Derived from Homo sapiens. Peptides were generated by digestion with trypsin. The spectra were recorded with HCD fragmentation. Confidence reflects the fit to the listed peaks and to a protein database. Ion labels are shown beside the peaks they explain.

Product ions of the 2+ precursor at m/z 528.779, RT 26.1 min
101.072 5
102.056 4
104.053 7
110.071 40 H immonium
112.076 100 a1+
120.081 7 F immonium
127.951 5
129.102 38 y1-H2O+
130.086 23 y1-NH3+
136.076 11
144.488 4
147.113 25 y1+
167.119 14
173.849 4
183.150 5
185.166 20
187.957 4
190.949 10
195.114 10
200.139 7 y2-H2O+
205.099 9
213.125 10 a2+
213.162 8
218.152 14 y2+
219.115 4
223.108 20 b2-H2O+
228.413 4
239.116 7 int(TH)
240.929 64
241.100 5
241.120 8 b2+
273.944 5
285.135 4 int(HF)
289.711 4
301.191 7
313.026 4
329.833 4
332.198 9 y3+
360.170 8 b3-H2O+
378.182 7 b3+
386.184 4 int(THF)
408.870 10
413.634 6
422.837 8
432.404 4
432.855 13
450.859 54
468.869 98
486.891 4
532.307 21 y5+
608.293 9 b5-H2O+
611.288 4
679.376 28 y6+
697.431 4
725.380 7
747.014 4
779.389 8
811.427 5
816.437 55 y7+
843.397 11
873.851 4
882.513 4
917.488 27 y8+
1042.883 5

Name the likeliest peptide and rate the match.
(ac)-PTHFTVNAK
How sure: 99%

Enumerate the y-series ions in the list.
y1, y2, y3, y5, y6, y7 and y8.

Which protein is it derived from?
Filamin-A (FLNA, P21333), residues 892 to 900.

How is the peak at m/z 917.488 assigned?
m/z 917.488 represents y8+, namely the last 8 residues (THFTVNAK), charge 1+.